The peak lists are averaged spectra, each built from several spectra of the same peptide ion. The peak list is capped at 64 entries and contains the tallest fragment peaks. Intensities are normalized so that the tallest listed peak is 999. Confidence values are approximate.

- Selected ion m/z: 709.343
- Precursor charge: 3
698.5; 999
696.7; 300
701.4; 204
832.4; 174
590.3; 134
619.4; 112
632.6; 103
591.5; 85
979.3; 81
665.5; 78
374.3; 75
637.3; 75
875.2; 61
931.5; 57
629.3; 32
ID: NVTTPAFTFQSNNNTDINK
Est. probability: 0.90
Also possible: none found
Modifications: none
Chemical formula: C91H140N26O33
Share of listed intensity explained: 57%
Peak labels: 374.3 is y3, 590.3 is y5, 698.5 is y12^2, 832.4 is b8, 979.3 is b9

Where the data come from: This one is from Plasmodium falciparum. Fragmentation technique: CID. Low-resolution MS/MS; allow 0.5 m/z on fragment masses.